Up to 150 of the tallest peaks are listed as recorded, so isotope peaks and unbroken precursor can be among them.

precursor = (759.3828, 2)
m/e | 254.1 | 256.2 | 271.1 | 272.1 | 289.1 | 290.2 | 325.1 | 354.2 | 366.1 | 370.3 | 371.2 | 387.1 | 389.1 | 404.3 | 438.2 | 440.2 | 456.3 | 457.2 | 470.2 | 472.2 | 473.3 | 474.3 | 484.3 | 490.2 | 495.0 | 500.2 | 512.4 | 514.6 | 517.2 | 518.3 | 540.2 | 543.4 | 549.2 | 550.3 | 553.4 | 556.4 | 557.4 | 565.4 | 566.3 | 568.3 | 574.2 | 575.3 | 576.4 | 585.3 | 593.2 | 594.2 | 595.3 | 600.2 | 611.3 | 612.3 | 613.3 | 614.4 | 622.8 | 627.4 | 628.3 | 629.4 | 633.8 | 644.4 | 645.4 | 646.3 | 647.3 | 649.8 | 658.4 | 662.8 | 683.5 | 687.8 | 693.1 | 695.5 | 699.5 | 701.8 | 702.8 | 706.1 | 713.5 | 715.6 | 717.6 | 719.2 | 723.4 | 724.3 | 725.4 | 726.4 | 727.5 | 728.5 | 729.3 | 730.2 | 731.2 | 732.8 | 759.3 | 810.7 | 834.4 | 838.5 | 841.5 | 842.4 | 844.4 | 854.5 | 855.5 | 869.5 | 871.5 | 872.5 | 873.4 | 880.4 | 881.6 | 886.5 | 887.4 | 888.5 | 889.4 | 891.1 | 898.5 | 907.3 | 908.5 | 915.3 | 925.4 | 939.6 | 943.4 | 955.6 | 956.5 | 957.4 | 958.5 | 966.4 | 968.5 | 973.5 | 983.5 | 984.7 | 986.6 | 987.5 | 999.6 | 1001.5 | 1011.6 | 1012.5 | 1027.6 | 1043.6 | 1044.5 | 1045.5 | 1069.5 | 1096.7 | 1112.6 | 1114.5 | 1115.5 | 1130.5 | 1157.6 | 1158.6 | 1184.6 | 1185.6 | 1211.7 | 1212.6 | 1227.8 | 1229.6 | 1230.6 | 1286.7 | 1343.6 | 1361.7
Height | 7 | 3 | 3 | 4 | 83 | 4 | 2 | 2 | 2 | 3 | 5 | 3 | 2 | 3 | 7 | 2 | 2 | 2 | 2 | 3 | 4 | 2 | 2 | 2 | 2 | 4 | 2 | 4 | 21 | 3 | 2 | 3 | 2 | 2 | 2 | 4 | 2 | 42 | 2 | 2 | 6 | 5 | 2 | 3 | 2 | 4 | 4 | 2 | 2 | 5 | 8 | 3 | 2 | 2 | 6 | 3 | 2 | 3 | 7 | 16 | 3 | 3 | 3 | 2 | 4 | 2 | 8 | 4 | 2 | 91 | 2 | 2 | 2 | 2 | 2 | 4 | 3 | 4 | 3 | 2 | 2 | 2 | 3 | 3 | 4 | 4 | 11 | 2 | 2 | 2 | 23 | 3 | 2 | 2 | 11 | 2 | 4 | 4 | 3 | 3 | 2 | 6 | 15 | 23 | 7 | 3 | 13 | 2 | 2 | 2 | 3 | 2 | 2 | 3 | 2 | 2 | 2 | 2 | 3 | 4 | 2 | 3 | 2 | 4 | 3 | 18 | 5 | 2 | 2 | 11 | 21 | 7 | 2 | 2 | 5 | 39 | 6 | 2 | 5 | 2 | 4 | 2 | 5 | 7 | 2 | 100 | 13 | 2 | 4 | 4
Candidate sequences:
* DSADTLRLELDGGR [99%]
PTMs: none
Calculated monoisotopic mass: 1516.7481 Da
Mass error: +1.9 ppm
Intensity explained: 53%
Bond coverage: 9 of 13
Neutral mass: 1516.751 Da
Ions assigned: 289.1 y3 +GGR; 517.2 y5 +LD; 646.3 y6 +E; 565.4 y10++; 701.8 y13++ +SAD; 490.2 b5; 1001.5 b9; 1114.5 b10 +L; 1229.6 b11 +D; 1286.7 b12 +G; 1343.6 b13 +G; 271.1 y3-H2O; 272.1 y3-NH3; 387.1 y4-NH3; 500.2 y5-NH3; 628.3 y6-H2O; 898.5 y8-NH3; 1011.6 y9-NH3; 256.2 b3-H2O; 472.2 b5-H2O; 585.3 b6-H2O; 854.5 b8-H2O; 855.5 b8-NH3; 983.5 b9-H2O; 1212.6 b11-NH3; 518.3 y5 isotope; 647.3 y6 isotope; 1012.5 y9-NH3 isotope; 1115.5 b10 isotope; 1230.6 b11 isotope

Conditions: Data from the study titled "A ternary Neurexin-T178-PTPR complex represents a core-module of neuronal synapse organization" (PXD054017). The study covers Mus musculus and Rattus norvegicus. Sample details: material: brain membrane fraction; treatment: affinity purification with anti-NRX1-3; method: Orbitrap Elite, CID top10. Digestion of the proteins employed trypsin. Fragment masses are of low resolution, good to about 0.5 m/z.